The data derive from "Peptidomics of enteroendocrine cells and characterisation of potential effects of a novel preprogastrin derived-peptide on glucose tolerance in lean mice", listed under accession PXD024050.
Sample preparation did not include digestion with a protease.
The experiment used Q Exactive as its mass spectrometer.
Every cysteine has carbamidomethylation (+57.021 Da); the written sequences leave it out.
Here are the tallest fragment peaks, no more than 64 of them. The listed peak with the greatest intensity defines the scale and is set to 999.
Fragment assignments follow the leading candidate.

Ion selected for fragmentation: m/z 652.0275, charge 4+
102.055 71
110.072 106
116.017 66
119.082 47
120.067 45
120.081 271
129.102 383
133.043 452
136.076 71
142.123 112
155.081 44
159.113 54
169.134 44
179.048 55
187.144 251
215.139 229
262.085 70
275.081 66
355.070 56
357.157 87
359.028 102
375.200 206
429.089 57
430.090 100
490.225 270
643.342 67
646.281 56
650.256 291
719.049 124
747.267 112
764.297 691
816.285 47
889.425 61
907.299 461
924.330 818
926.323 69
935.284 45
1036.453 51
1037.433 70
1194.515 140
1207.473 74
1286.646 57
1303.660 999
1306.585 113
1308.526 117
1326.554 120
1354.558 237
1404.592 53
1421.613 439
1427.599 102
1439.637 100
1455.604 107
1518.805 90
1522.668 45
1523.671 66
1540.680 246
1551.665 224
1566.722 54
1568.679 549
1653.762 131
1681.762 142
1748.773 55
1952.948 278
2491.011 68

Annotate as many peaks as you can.
y3 375.200
y4 490.225
y5 650.256
y6 764.297
y7 924.330
b2 215.139
b8 889.425
b11 1306.585
b12 1421.613
b13 1568.679
b14 1681.762
y6-NH3 747.267
y7-NH3 907.299
b3-H2O 357.157
b12-NH3 1404.592
b13-NH3 1551.665
a2 187.144
a13 1540.680
a14 1653.762
int. TC 262.085
int. CN 275.081
imm. E 102.055
imm. F 120.081
imm. C(cam) 133.043

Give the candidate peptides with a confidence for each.
#1 ITCSAKNNKCEDFICNCDREA, 99%

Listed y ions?
y3, y4, y5, y6 and y7.